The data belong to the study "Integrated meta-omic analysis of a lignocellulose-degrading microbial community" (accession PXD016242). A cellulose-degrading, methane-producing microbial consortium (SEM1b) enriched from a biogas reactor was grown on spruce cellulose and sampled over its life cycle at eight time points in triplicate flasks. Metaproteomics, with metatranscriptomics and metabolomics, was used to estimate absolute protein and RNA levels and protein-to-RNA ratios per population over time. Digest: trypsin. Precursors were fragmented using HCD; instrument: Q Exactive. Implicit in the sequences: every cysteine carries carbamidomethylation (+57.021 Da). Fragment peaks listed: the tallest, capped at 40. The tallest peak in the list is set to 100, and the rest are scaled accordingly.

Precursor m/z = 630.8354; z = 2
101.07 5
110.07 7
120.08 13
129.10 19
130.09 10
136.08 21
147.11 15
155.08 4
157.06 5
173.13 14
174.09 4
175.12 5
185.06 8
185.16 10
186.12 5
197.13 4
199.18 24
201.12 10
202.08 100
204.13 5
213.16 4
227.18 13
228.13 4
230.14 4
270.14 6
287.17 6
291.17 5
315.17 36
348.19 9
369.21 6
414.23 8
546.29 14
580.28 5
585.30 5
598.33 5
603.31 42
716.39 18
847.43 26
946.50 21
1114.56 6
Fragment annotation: 147.11: y1+ +K, 204.13: y2+ +G, 291.17: y3+ +S, 348.19: y4+ +G, 546.29: y6+ +PT, 603.31: y7+ +G, 716.39: y8+ +L, 847.43: y9+ +M, 946.50: y10+ +V, 202.08: b2+ +SN, 315.17: b3+ +I, 414.23: b4+ +V, 1114.56: b12+, 129.10: y1-H2O+, 130.09: y1-NH3+, 186.12: y2-H2O+, 585.30: y7-H2O+, 185.06: b2-NH3+, 174.09: a2+, 287.17: a3+, 155.08: int. GP, 185.16: int. IV-CO, 213.16: int. IV, 228.13: int. NI, 369.21: int. LGPT
Suggested sequence: SNIVMLGPTGSGK
Assignment confidence: 70%
Next best: SNIVMIGPTGSGK (confidence 30%)
Leucine and isoleucine cannot be told apart here.
Precursor neutral mass: 1259.656 Da